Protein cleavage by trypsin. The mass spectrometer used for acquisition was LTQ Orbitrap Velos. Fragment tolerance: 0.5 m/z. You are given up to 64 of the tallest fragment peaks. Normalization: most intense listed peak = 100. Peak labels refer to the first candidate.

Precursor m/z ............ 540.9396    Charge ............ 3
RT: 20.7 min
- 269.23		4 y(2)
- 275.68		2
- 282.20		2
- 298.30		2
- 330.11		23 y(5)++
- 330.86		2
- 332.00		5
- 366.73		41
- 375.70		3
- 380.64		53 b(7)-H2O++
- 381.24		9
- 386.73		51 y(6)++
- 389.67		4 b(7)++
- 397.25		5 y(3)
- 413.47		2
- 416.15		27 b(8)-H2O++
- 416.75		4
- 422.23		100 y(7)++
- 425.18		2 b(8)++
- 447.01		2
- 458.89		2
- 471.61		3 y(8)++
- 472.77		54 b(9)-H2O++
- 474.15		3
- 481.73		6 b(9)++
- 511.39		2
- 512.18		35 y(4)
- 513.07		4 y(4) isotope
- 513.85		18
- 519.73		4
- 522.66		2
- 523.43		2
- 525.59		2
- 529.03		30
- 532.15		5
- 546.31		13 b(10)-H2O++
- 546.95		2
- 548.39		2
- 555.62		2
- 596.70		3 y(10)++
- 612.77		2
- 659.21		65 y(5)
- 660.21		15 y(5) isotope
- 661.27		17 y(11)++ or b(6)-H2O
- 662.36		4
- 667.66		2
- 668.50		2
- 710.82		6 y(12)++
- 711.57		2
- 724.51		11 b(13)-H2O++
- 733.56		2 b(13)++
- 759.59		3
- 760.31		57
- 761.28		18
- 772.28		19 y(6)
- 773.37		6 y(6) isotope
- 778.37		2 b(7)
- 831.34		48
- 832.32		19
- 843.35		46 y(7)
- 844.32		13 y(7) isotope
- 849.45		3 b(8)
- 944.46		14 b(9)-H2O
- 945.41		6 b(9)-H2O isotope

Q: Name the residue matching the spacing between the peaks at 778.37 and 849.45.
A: Taking the difference yields 71.08, in agreement with alanine (A), residue mass 71.04.

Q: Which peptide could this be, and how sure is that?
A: EAVEHLVALM[Oxidation]DQLH (near certain, 99%)

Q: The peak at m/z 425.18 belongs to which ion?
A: m/z 425.18: b(8)++, the first 8 residues (EAVEHLVA), charge 2+.

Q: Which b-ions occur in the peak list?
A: b7, b8, b9 and b13.